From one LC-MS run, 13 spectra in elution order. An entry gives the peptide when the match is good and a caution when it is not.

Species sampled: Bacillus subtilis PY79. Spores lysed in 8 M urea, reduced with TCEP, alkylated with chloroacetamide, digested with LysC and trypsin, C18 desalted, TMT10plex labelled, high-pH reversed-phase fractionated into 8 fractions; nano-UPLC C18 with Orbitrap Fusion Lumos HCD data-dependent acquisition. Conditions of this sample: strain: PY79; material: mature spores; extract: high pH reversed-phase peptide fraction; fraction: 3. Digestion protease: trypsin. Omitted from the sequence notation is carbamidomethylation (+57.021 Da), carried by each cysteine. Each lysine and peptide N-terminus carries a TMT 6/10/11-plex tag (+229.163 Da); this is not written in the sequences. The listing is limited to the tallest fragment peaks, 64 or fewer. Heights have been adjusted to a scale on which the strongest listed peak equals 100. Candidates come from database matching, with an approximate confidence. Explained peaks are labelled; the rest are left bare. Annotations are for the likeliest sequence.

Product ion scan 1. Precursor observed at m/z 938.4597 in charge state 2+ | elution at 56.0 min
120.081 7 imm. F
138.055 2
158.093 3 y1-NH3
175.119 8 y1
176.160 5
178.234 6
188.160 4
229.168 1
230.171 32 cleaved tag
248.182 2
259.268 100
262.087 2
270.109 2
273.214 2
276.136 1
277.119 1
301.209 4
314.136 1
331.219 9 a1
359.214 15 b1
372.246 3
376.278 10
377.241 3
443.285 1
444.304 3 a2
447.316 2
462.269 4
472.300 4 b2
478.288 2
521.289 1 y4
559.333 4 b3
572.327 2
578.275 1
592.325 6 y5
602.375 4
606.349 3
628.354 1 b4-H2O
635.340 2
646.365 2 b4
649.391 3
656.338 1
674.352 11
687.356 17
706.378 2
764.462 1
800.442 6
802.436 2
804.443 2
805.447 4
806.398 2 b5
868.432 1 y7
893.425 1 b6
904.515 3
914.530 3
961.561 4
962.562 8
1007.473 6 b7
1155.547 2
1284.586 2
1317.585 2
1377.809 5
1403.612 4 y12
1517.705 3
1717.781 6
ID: EISSCSNFEAFQAR via the M+1 peak
Certainty: 90%
Monoisotopic mass: 1873.8832 Da
Intensity explained: 30%
Taxon: Bacillus subtilis
Stretches of unproven order: F8-E9, F11-A13

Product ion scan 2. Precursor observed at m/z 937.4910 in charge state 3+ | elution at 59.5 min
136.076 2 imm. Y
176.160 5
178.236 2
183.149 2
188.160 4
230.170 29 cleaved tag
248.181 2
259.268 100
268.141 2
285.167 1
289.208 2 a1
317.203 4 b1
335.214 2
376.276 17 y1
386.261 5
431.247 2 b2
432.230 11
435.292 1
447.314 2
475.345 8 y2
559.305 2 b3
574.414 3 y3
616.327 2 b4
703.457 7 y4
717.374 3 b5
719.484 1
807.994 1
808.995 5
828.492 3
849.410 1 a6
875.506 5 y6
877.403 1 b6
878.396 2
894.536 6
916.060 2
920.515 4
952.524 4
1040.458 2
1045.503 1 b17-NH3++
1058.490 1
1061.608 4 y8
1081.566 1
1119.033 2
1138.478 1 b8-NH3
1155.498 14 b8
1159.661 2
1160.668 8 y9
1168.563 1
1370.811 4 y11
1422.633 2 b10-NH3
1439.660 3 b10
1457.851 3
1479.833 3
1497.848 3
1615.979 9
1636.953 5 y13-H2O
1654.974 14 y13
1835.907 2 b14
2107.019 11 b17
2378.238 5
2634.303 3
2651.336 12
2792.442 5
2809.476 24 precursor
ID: SNQGTCYN[+0.9840]QRPIVSVGDEVVK via the M+1 peak
Certainty: 90%
Monoisotopic mass: 2808.4482 Da
Intensity explained: 45%
Taxon: Bacillus subtilis
Stretches of unproven order: Y7-N8, Q9-R10, P11-I12, G16-D17

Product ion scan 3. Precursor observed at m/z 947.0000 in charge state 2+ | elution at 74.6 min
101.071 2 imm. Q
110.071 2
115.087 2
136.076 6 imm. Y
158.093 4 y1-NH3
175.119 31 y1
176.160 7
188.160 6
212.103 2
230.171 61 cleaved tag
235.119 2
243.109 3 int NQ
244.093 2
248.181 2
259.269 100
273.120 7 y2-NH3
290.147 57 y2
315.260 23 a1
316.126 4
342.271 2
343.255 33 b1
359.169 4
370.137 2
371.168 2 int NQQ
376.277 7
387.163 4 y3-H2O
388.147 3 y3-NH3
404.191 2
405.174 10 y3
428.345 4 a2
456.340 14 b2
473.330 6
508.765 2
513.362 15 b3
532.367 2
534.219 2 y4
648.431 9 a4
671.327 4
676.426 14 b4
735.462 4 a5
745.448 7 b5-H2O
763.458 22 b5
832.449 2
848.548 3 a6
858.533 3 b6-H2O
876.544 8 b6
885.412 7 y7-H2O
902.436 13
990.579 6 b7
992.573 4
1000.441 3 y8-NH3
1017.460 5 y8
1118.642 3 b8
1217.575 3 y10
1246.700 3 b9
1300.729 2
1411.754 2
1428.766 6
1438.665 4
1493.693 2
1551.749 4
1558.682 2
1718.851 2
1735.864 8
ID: LLGYSINQQIEN[+0.9840]DR
Certainty: 99%
Monoisotopic mass: 1891.9842 Da
Error: +0.6 ppm
Intensity explained: 65%
Taxon: Bacillus subtilis
Stretches of unproven order: none

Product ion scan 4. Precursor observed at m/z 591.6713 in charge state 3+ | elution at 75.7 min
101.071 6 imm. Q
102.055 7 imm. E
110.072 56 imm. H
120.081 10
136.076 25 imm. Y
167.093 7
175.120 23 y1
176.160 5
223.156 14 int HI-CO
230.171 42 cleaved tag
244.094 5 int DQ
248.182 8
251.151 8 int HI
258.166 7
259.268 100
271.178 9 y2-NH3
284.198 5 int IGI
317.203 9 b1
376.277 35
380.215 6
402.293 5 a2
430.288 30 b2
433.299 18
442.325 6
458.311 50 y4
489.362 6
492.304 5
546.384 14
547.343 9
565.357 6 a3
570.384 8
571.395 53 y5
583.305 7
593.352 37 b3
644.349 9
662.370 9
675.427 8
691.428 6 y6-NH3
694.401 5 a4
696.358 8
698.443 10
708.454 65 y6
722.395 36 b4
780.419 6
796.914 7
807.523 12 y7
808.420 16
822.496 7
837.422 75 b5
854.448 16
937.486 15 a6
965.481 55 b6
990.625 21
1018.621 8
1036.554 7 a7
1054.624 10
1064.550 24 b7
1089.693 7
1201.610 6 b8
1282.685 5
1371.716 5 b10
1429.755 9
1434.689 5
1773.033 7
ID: SLYEDQVHIGIIR via the M+1 peak
Certainty: 99%
Monoisotopic mass: 1770.9831 Da
Intensity explained: 63%
Taxon: Bacillus subtilis
Stretches of unproven order: none

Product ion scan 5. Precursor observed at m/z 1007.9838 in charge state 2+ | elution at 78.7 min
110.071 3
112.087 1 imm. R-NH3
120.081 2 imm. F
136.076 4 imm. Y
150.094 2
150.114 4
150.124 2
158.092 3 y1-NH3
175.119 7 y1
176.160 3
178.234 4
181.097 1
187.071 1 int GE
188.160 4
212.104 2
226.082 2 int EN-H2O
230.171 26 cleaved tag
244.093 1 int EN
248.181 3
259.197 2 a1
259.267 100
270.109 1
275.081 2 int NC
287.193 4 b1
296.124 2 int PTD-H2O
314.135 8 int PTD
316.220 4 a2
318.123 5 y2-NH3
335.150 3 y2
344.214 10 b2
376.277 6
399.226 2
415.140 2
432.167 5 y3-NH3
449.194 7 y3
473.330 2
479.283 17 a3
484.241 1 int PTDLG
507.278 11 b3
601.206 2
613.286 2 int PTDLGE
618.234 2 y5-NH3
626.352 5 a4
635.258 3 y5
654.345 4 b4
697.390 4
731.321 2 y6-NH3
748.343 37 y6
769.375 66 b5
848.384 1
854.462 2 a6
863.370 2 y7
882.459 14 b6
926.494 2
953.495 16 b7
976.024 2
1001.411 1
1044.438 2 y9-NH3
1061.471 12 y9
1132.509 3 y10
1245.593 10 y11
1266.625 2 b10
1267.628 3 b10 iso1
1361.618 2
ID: GGYFDLAPTDLGENCR via the M+1 peak
Certainty: 99%
Monoisotopic mass: 2012.9465 Da
Intensity explained: 67%
Taxon: Bacillus subtilis
Stretches of unproven order: P8-T9, G12-E13

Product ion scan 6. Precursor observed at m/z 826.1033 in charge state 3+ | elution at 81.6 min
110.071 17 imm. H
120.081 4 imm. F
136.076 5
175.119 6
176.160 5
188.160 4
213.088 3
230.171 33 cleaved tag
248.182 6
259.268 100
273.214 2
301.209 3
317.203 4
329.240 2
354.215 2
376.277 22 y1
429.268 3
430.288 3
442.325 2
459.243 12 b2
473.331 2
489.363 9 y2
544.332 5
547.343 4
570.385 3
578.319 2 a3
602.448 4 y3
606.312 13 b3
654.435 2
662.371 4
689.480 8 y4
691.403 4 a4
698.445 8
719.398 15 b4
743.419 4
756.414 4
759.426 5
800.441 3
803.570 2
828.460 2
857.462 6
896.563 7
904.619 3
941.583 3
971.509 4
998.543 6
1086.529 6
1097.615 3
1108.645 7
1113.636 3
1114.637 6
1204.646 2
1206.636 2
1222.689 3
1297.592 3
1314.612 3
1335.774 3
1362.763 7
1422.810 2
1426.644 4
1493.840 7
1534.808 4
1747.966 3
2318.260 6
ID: NDFLHN[+0.9840]DNNEETISLIK via the M+1 peak
Certainty: 65%
Other contenders: NDFLHNDNNEETISLIK via the M+2 peak 10%; NDFLHNDNN[+0.9840]EETISLIK via the M+1 peak 10%; NDFLHNDN[+0.9840]NEETISLIK via the M+1 peak 5%
Taxon: Bacillus subtilis

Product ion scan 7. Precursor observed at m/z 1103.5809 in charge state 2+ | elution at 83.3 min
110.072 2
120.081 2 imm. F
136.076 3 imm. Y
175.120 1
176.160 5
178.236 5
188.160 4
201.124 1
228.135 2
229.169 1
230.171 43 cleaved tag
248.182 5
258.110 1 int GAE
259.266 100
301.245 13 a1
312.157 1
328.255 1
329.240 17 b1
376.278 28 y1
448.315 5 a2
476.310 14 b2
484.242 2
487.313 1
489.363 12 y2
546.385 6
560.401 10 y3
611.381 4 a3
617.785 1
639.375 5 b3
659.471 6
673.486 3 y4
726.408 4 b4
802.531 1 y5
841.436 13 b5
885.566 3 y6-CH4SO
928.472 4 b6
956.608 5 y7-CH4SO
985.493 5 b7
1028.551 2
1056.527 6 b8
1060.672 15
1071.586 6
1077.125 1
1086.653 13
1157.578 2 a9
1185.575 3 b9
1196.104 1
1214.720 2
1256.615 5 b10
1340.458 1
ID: VFYSDSGAEAM[+15.9949]EIALK via the M+1 peak
Certainty: 99%
Monoisotopic mass: 2204.1441 Da
Intensity explained: 53%
Taxon: Bacillus subtilis
Stretches of unproven order: none

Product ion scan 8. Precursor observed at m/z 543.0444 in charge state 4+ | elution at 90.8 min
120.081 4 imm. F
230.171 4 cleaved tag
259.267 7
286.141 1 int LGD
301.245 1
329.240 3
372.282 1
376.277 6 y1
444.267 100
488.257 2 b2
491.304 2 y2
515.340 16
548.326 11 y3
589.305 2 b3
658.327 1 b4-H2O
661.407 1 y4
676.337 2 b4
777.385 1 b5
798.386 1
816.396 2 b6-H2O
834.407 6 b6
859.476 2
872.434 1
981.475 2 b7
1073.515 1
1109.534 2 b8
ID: EETSTGFQLGDLIGDK via the M+1 peak
Certainty: 99%
Monoisotopic mass: 2167.1414 Da
Intensity explained: 27%
Taxon: Bacillus subtilis
Stretches of unproven order: E1-E2, L9-L12

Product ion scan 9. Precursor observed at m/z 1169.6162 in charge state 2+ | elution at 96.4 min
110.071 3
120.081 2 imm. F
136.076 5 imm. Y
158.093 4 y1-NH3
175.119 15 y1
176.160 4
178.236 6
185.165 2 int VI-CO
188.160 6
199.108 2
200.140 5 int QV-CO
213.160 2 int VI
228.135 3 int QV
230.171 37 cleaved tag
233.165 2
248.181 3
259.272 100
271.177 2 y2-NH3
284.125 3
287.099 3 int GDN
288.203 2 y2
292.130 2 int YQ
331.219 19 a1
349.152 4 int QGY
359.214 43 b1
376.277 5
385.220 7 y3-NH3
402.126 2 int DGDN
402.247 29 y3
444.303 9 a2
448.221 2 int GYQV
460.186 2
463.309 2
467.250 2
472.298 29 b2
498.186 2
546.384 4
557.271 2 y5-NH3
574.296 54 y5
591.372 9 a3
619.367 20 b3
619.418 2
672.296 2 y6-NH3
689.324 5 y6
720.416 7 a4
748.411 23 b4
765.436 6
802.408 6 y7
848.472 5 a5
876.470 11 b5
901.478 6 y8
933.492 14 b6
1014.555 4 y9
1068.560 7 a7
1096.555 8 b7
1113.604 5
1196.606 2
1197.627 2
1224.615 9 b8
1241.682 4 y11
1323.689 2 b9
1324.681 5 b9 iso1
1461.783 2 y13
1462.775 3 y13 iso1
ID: ELFEQGYQVIVLDGDNIR via the M+1 peak
Certainty: 99%
Monoisotopic mass: 2336.2215 Da
Intensity explained: 73%
Taxon: Bacillus subtilis
Stretches of unproven order: G14-D15

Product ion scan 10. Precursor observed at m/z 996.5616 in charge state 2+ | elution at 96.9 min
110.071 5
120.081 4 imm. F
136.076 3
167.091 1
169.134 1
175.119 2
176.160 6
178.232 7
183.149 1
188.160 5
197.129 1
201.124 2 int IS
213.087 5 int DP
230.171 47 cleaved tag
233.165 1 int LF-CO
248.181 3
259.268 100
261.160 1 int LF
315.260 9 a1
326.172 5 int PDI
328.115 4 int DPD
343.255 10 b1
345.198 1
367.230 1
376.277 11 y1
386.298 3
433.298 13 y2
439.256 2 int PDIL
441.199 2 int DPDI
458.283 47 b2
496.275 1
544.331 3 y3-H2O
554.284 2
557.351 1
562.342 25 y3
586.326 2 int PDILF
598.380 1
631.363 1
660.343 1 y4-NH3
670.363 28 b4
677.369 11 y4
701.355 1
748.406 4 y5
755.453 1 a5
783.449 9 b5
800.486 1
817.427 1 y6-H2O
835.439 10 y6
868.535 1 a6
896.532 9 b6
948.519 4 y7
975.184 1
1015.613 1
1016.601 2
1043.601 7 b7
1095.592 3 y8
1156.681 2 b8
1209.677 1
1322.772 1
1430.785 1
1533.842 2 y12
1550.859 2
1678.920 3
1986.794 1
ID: IDPDILFISAN[+0.9840]EGK via the M+1 peak
Certainty: 90%
Monoisotopic mass: 1990.1029 Da
Intensity explained: 63%
Taxon: Bacillus subtilis
Stretches of unproven order: P3-D4

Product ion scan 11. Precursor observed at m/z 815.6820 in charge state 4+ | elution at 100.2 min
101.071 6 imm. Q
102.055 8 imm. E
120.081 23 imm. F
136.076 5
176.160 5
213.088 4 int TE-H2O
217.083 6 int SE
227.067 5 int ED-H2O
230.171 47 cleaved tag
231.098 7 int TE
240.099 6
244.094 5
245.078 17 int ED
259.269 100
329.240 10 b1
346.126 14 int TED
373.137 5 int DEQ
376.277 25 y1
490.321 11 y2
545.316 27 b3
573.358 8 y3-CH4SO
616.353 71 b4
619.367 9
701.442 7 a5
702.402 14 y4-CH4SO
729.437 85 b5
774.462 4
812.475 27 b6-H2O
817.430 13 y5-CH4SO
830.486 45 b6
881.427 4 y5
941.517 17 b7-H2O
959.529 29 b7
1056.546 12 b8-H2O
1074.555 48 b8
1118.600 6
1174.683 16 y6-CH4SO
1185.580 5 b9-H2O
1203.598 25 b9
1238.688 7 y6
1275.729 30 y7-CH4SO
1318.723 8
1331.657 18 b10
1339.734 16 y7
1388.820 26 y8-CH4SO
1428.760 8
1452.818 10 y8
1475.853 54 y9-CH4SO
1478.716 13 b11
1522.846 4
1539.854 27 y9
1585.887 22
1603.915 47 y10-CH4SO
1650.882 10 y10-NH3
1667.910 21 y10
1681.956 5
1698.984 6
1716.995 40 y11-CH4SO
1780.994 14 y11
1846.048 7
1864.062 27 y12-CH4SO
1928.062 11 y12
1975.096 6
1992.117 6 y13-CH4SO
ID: VSEALTEDEQFLQSLTKDEM[+15.9949]NK via the M+1 peak
Certainty: 99%
Monoisotopic mass: 3257.6946 Da
Intensity explained: 83%
Taxon: Bacillus subtilis
Stretches of unproven order: S2-E3, D18-M20

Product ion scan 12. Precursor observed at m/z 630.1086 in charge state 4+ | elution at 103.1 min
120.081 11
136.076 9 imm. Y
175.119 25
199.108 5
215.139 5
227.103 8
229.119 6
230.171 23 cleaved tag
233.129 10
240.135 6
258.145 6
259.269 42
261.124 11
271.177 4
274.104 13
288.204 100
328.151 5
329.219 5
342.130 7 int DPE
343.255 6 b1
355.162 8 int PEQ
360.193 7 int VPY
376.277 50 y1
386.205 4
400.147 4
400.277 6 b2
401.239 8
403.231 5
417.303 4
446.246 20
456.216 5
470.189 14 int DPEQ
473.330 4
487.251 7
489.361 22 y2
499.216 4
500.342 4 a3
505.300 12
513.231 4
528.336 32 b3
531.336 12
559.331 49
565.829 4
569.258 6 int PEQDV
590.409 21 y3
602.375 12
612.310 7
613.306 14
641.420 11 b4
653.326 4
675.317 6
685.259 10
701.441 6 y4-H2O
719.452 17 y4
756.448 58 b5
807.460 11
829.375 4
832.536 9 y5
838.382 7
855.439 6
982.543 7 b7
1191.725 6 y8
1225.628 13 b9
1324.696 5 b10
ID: LGQIDPEQDVPYVLETIK via the M+2 peak
Certainty: 99%
Monoisotopic mass: 2514.3987 Da
Intensity explained: 41%
Taxon: Bacillus subtilis
Stretches of unproven order: P6-E7, Q8-D9, P11-V13

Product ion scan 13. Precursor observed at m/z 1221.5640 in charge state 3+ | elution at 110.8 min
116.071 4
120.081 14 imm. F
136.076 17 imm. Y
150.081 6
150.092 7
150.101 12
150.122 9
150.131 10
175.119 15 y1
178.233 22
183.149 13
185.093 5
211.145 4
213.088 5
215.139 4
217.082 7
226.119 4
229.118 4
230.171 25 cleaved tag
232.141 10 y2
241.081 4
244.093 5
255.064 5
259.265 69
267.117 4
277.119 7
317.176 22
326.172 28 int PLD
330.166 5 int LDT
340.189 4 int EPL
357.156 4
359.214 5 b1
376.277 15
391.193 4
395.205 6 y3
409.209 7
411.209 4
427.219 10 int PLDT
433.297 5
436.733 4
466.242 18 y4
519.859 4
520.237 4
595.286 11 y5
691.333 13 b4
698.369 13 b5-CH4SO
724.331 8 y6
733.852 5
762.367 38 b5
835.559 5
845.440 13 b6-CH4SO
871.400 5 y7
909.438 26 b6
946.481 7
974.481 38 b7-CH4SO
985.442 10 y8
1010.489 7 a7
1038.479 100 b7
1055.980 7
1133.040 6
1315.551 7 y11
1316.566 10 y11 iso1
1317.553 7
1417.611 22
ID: EM[+15.9949]GQAFEPLDTWSVYMLTSNENFEEAYGR via the M+3 peak
Certainty: 85%
Other contenders: EM[+15.9949]GQAFEPLDTWSVYMLTSN[+0.9840]ENFEEAYGR via the M+2 peak 10%
Monoisotopic mass: 3658.6435 Da
Intensity explained: 57%
Taxon: Bacillus subtilis
Stretches of unproven order: M2-Q4, P8-T18, S19-E21